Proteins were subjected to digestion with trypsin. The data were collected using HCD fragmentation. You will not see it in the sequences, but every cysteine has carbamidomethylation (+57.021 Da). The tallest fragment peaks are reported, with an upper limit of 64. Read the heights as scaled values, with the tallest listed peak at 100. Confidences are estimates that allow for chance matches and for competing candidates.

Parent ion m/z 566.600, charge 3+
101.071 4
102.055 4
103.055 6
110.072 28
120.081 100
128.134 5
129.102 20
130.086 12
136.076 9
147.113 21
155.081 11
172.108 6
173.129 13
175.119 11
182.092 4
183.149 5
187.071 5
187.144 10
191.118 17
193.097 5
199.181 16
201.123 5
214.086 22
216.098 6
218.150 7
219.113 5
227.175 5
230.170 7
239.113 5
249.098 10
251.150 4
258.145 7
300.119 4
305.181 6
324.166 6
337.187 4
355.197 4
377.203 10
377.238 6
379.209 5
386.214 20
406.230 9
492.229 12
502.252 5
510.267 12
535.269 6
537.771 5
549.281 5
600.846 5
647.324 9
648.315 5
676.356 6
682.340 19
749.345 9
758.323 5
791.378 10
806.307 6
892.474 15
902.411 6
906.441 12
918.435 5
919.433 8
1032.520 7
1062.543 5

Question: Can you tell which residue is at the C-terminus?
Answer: Lysine, K.

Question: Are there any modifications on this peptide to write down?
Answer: Yes. The peptide carries the following: oxidation on M7.

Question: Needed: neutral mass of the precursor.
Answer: 1696.778 Da [(m/z − 1.00728) × 3].

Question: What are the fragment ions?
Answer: 147.113 (y1 +K), 218.150 (y2 +A), 305.181 (y3 +S), 406.230 (y4 +T), 535.269 (y5 +E), 682.340 (y6 +F), 892.474 (y8 +PL), 219.113 (b2 +FA), 806.307 (b7), 129.102 (y1-18), 130.086 (y1-17), 201.123 (y2-17), 1062.543 (y10-64), 191.118 (a2), 102.055 (immonium E), 110.072 (immonium H), 120.081 (immonium F)

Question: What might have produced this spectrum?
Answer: FADTHSM(+15.99)PLFETSAK
Estimated confidence: 0.99
Other candidates: none found

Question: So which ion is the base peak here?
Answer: m/z 120.081: immonium F, the immonium ion of phenylalanine.

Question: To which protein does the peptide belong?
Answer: Ras-related protein Rab-33B (RAB33B, Q9H082, Homo sapiens), residues 166 to 180 (not unique: other genes encoding it, 1).